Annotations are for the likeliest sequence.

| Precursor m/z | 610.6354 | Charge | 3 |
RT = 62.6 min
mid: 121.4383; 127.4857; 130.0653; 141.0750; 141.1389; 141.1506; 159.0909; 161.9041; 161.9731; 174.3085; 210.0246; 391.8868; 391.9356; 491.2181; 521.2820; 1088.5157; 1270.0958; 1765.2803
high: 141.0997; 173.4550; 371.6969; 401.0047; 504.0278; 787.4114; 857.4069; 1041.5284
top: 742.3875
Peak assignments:
742.39: y6
371.70: y6^2
857.41: y7 +D
787.41: b6
1088.52: b8 +WD
491.22: int(PEYT)
159.09: W immonium
Best hit: R[+10.0083]PK[+8.0142]EEEWDPEYTPK[+8.0142] (uncertain)

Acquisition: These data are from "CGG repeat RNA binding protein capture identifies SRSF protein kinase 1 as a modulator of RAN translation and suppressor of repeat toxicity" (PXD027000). The sample derives from Homo sapiens. Conditions of this sample: strain: HEK293T; material: cells; extract: FLAG pull-down of PP7-tagged RNA. enzyme=trypsin. How were the spectra acquired? On Orbitrap Fusion, using HCD.